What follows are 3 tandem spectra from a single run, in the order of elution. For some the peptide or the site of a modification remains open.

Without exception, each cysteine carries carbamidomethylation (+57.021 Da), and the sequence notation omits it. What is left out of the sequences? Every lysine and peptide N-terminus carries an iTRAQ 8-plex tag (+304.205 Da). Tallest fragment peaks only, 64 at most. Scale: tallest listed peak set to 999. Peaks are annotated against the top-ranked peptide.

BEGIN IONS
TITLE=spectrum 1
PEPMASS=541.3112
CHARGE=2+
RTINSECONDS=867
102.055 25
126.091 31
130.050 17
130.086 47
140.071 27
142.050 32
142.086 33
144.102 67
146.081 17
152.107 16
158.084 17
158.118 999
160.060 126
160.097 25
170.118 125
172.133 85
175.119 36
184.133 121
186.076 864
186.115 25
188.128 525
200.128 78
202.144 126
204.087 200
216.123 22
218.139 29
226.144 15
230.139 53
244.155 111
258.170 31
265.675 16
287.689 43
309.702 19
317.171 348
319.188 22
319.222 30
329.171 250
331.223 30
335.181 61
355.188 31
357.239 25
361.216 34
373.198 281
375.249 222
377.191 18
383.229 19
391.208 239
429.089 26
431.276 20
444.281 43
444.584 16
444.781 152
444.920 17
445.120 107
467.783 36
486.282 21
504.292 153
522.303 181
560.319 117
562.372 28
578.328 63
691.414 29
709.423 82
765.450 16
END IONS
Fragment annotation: no assignments
Likeliest peptide: no confident match

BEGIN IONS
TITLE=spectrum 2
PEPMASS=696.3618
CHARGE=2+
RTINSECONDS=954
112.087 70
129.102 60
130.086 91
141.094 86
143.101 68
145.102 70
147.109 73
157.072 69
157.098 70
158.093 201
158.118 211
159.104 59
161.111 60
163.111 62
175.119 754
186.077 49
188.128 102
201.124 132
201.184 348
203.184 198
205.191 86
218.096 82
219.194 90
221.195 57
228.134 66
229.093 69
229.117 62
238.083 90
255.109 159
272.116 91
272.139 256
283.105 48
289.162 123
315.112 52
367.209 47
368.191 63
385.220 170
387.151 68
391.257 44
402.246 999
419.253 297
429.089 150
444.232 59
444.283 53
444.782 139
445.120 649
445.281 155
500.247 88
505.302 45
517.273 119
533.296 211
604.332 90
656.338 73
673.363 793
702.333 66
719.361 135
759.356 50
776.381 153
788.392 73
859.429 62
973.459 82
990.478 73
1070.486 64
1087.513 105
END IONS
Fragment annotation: no assignments
Likeliest peptide: no confident match

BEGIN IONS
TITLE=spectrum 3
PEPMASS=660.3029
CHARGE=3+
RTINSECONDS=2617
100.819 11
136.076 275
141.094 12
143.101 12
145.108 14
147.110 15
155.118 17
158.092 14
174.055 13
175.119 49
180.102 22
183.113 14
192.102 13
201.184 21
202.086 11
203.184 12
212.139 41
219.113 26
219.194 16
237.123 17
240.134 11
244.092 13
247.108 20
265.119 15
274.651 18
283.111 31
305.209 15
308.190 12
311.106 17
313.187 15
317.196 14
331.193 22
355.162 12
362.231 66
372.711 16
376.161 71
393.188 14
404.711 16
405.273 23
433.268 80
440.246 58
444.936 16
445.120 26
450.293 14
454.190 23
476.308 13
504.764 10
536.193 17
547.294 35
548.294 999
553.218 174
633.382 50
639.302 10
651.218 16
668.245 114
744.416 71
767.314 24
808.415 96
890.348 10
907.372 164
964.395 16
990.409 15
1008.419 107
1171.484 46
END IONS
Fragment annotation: no assignments
Likeliest peptide: unknown

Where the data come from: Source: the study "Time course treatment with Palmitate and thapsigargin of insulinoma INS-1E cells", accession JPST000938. Organism(s): Rattus rattus. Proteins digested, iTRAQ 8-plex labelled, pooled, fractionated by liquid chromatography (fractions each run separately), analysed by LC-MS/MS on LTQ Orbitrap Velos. Recorded for this sample: material: INS-1E insulinoma cells; strain: INS-1E. Cleavage enzyme: trypsin. Acquisition: HCD on LTQ Orbitrap Velos.